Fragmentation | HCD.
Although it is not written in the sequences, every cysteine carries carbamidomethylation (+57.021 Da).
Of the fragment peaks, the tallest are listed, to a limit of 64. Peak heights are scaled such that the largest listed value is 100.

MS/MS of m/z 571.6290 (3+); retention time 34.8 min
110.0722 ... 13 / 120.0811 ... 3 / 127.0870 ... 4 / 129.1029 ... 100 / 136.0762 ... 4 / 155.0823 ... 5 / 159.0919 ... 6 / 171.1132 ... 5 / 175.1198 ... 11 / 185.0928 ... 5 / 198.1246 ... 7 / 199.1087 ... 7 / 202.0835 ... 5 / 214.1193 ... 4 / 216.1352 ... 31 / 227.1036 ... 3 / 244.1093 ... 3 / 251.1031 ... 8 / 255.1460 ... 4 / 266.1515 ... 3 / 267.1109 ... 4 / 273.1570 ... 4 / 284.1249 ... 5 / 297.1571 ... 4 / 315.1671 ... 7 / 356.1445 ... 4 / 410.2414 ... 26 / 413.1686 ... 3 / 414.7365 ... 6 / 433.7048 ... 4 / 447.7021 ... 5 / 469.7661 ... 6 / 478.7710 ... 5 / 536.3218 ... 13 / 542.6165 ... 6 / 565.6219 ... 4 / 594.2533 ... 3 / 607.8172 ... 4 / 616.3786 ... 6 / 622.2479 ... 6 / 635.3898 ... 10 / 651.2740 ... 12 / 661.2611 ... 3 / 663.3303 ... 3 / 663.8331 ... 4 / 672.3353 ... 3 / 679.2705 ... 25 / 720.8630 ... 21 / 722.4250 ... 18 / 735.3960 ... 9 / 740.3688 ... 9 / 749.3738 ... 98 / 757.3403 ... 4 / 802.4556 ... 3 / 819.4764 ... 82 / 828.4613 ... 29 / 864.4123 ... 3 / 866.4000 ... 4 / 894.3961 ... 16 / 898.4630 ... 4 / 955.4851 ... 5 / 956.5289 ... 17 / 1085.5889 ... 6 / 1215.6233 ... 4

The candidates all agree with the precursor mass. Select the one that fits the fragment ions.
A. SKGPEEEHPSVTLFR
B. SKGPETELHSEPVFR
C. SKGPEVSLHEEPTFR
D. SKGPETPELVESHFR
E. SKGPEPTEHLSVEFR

The answer is A, SKGPEEEHPSVTLFR.

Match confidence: firm, 99%
Assignments: y1 175.1198 | y4 536.3218 | y5 635.3898 | y6 722.4250 | y7 819.4764 | y7 2+ 410.2414 | y8 956.5289 | y8 2+ 478.7710 | y9 1085.5889 | y10 2+ 607.8172 | y11 2+ 672.3353 | y12 2+ 720.8630 | y13 2+ 749.3738 | y14 3+ 542.6165 | b2 216.1352 | b3 273.1570 | b7 757.3403 | b8 894.3961 | b8 2+ 447.7021 | y7-NH3 802.4556 | y8-H2O 2+ 469.7661 | y11-H2O 2+ 663.3303 | y13-H2O 2+ 740.3688 | b2-H2O 198.1246 | b2-NH3 199.1087 | b3-H2O 255.1460 | a8 866.4000 | prec-H2O 3+ 565.6219 | internal GP-CO 127.0870 | internal GP 155.0823 | internal PS 185.0928 | internal PE 227.1036 | internal EH 267.1109 | internal GPE 284.1249 | internal PEE 356.1445 | internal GPEE 413.1686 | internal PEEEH 622.2479 | imm(H) 110.0722 | imm(F) 120.0811 | y11-H2O 2+ 13C 663.8331